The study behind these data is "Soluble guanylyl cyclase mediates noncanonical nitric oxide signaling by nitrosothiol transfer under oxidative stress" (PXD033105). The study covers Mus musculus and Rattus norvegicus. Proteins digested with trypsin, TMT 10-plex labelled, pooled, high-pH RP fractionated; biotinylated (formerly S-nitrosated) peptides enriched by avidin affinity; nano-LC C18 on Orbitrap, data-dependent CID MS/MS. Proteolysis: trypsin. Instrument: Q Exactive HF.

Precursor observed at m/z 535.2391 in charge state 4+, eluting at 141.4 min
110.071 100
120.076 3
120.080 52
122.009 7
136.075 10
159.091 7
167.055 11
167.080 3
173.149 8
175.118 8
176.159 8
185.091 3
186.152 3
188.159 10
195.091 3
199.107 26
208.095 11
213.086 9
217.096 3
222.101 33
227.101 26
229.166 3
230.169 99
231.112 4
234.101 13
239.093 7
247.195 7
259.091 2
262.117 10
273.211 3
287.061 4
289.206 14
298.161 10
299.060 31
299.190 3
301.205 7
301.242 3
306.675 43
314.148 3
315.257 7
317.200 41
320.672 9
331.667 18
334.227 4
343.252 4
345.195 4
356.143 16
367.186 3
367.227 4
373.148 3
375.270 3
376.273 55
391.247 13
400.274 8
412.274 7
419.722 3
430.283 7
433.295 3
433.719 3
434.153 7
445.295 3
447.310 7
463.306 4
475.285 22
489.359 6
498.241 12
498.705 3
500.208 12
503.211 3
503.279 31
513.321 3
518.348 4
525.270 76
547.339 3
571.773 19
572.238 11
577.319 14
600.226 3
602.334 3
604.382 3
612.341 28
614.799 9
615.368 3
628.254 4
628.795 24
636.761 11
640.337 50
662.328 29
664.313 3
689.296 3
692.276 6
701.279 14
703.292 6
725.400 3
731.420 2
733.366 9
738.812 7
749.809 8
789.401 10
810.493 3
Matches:
1. [+229.1629]-SWHPEEFNC[+45.9877]AHC[+45.9877]K[+229.1629]	99%
PTMs: a TMT 6/10/11-plex tag on the N-terminus, methylthio (MMTS) blocking on C9, methylthio (MMTS) blocking on C12 and a TMT 6/10/11-plex tag on K13 | Calculated mass: 2136.9408 Da | Explained intensity: 66% | Backbone bonds with an ion: 12 of 12 | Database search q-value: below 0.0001 | Order not fixed by the main ion series: none
Ions assigned: 110.071 immonium H, 120.080 immonium F, 159.091 immonium W, 199.107 int PE-CO, 227.101 int PE, 230.169 intact tag, 259.091 int EE, 262.117 int FN, 287.061 int HC[+45.9877], 289.206 a(1)+, 317.200 b(1)+, 320.672 b(3)++, 331.667 y(3)++, 356.143 int PEE, 367.186 y(4)++, 376.273 y(1)+, 433.719 b(5)++, 475.285 a(2)+, 498.241 b(6)++, 498.705 y(6)++, 500.208 y(10)+++, 503.211 int PEEF, 503.279 b(2)+, 525.270 y(2)+, 571.773 b(7)++, 572.238 y(7)++, 612.341 a(3)+, 628.795 b(8)++, 636.761 y(8)++, 640.337 b(3)+, 662.328 y(3)+, 692.276 y(9)-H2O++, 701.279 y(9)++, 703.292 b(9)++, 733.366 y(4)+, 738.812 b(10)++, 749.809 y(10)++